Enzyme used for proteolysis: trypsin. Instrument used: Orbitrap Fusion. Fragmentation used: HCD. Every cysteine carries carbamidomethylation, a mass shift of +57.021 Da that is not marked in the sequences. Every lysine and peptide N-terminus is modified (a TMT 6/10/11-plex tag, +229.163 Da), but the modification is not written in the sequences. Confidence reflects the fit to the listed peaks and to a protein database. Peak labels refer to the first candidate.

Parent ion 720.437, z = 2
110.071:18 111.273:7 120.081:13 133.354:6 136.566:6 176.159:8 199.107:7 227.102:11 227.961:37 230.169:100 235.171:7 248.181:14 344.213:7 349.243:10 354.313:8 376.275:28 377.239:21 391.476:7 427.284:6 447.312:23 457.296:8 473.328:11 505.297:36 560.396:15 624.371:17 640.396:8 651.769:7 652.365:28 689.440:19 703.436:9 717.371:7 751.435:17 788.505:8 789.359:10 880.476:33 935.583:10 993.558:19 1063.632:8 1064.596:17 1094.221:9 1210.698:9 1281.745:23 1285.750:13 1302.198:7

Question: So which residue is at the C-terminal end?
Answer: Lysine, symbol K.

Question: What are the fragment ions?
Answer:
Imm-F: 120.081
intact tag: 230.169
a1: 349.243
y1: 376.275
b1: 377.239
y2: 447.312
b2: 505.297
y3: 560.396
a3: 624.371
b3: 652.365
y4: 689.440
b4: 751.435
y5: 788.505
b5: 880.476
y6: 935.583
b6: 993.558
y7: 1063.632
b7: 1064.596

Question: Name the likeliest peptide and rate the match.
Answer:
1) FQFVELAK	0.99

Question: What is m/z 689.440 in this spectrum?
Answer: It is y4 at m/z 689.440: the last 4 residues (ELAK), charge 1+.